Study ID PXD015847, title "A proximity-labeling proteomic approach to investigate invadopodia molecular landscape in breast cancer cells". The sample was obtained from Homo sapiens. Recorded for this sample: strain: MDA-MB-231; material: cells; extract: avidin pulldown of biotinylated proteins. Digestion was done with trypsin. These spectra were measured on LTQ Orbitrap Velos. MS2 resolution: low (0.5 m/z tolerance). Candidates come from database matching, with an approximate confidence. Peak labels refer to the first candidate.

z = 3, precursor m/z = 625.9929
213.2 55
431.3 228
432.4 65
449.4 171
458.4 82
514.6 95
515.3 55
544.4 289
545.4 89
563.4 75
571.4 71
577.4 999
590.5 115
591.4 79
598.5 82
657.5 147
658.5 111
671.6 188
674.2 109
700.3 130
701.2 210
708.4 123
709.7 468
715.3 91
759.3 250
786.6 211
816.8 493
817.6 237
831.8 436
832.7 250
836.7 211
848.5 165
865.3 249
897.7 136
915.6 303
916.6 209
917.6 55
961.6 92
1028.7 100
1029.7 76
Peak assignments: 431.3 = y3, 544.4 = y4, 657.5 = y5, 786.6 = y6, 915.6 = y7, 458.4 = y7^2+, 1028.7 = y8, 674.2 = y11^2+, 709.7 = y12^2+, 759.3 = y13^2+, 816.8 = y14^2+, 865.3 = y15^2+, 577.4 = y15^3+, 848.5 = b8, 961.6 = b9, 897.7 = y7-H2O, 432.4 = y3 isotope, 545.4 = y4 isotope, 916.6 = y7 isotope, 1029.7 = y8 isotope
Proposed peptide: FPDVANGFIEEIIHFK [confident, 99%]
Modified residues: none; Elemental formula: C90H130N20O24; Intensity explained: 63%; Cleavages seen: 11 of 15; Protein: E3 ubiquitin-protein ligase RNF216 (RNF216, Q9NWF9); Position in protein: 295-310; Taxon: Homo sapiens; Measured neutral mass: 1874.957 Da; Residues the ladder does not order: N6-F8, H14-K16